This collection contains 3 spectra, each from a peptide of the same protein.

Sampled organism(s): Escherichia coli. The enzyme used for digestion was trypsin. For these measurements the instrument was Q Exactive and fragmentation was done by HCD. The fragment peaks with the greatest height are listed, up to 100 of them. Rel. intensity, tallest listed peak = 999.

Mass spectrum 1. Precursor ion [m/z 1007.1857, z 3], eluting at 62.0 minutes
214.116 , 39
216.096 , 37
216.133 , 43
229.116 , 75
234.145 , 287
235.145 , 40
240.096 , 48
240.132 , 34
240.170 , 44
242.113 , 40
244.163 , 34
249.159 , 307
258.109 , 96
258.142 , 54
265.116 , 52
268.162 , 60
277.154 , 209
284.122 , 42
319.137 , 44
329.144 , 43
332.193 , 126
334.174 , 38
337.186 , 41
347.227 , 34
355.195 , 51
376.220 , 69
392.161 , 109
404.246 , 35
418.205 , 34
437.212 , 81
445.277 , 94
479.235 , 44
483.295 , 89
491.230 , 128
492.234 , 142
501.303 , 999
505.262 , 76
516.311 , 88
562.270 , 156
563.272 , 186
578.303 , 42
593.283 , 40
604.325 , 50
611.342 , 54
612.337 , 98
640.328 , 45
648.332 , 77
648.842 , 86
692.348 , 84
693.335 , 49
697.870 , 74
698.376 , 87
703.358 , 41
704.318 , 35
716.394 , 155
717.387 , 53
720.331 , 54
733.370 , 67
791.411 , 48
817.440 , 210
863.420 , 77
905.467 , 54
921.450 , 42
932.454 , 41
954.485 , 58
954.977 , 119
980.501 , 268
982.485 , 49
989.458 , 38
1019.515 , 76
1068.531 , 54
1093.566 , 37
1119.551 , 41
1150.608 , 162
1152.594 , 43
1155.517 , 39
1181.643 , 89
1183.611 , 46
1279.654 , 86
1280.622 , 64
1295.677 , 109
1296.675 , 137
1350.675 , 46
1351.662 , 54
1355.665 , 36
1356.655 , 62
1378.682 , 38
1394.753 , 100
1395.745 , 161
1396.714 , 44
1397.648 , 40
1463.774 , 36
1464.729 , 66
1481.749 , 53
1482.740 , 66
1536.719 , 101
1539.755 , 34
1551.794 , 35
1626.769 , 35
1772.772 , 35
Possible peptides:
* YIVEVVNHNLNVSSTAEGLYTSQPGISK 99%
Peaks accounted for: y2 at 234.145, y3 at 347.227, y4 at 404.246, y5 at 501.303, y7 at 716.394, y9 at 980.501, y11 at 1150.608, y12 at 1279.654, y12²⁺ at 640.328, y13 at 1350.675, b2 at 277.154, b3 at 376.220, b4 at 505.262, b5 at 604.325, b7 at 817.440, b9 at 1068.531, b10 at 1181.643, b11 at 1295.677, b11²⁺ at 648.332, b12 at 1394.753, b12²⁺ at 697.870, b13 at 1481.749, b21²⁺ at 1152.594, y2-H2O at 216.133, y5-H2O at 483.295, y6-H2O at 611.342, y6-NH3 at 612.337, y7-H2O at 698.376, b13-H2O at 1463.774, b13-NH3 at 1464.729, b14-NH3 at 1551.794, b18-H2O²⁺ at 954.977, a2 at 249.159, int VN at 214.116, int SQ at 216.096, int VE at 229.116, int AEG-H2O at 240.096, int GIS-H2O at 240.132, int AEG at 258.109, int GIS at 258.142, int YT at 265.116, int PGI at 268.162, int GLY at 334.174, int PGIS at 355.195, int NHNL at 479.235, b11 M+1 at 1296.675, b12 M+1 at 1395.745, b13 M+1 at 1482.740

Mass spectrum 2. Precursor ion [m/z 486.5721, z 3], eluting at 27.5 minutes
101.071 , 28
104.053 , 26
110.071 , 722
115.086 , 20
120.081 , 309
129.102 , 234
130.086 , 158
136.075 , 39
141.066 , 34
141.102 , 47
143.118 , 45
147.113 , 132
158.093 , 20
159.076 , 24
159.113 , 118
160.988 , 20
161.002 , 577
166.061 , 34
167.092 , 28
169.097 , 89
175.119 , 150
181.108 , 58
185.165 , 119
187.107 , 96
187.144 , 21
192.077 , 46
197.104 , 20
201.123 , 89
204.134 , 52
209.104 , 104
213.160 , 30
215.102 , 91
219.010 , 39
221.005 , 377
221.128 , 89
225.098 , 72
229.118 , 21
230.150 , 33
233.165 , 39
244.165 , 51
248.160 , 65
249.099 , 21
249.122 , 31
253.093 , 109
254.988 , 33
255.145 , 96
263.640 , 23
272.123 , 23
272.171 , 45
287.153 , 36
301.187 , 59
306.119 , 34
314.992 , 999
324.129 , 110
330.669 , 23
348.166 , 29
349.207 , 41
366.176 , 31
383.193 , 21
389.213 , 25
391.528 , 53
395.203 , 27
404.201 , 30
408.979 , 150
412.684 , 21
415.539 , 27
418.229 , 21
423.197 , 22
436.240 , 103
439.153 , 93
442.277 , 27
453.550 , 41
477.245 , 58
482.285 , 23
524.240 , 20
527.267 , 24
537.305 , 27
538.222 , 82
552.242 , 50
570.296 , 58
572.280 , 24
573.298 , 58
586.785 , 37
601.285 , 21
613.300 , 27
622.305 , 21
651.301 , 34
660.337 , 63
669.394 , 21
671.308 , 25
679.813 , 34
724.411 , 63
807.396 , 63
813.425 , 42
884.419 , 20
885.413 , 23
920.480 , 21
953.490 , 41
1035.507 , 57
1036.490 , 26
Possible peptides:
* VDAHDIFSHSTTK 99%
Peaks accounted for: y1 at 147.113, y2 at 248.160, y3 at 349.207, y4 at 436.240, y5 at 573.298, y5²⁺ at 287.153, y6 at 660.337, y6²⁺ at 330.669, y7 at 807.396, y7²⁺ at 404.201, y8 at 920.480, y9 at 1035.507, y10²⁺ at 586.785, y10³⁺ at 391.528, y11²⁺ at 622.305, y12²⁺ at 679.813, y12³⁺ at 453.550, b2 at 215.102, b4 at 423.197, b5 at 538.222, b6 at 651.301, b8 at 885.413, y1-H2O at 129.102, y1-NH3 at 130.086, y2-H2O at 230.150, y4-H2O at 418.229, y7-H2O²⁺ at 395.203, y11-H2O²⁺ at 613.300, y12-NH3²⁺ at 671.308, a2 at 187.107, int DAH at 324.129, int HDI at 366.176, int DAHD at 439.153, immonium H at 110.071, immonium F at 120.081

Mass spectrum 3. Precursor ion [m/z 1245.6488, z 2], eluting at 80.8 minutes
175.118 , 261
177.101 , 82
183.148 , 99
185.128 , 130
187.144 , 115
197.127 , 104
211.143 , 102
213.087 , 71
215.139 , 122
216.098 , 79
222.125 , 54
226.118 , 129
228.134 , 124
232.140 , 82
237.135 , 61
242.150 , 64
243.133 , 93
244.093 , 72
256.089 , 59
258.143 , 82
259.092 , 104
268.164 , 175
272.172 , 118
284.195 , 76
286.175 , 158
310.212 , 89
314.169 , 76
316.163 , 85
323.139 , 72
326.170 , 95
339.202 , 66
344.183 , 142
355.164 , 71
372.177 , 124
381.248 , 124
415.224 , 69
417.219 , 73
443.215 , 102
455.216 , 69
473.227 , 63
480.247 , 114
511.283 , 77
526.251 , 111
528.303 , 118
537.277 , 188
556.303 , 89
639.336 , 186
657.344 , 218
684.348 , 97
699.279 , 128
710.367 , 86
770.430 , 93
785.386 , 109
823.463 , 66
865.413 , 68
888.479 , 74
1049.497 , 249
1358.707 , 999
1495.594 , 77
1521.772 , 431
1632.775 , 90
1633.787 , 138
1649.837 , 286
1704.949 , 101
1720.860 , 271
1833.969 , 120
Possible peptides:
* AITIEELAQYPLVTYTFGFTGR 99%
Peaks accounted for: y1 at 175.118, y2 at 232.140, y5 at 537.277, y6 at 684.348, y7 at 785.386, y9 at 1049.497, y12 at 1358.707, y13 at 1521.772, y14 at 1649.837, y15 at 1720.860, y16 at 1833.969, b2 at 185.128, b3 at 286.175, b5 at 528.303, b6 at 657.344, b7 at 770.430, y3-NH3 at 316.163, b3-H2O at 268.164, b4-H2O at 381.248, b6-H2O at 639.336, b8-H2O at 823.463, int PL-CO at 183.148, int IT-CO at 187.144, int IT-H2O at 197.127, int PL at 211.143, int IT at 215.139, int IE at 243.133, int EE at 259.092, int PLV at 310.212, int ELA at 314.169, int TIE-H2O at 326.170, int TIE at 344.183, int IEE at 372.177, int EELA at 443.215

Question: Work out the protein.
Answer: HTH-type transcriptional regulator CysB (cysB, P0A9F5).

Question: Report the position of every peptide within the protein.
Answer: YIVEVVNHNLNVSSTAEGLYTSQPGISK (8-35), AITIEELAQYPLVTYTFGFTGR (183-204), VDAHDIFSHSTTK (259-271).

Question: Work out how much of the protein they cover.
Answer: Residues covered: 63; residues in the protein: 324; coverage: 19%.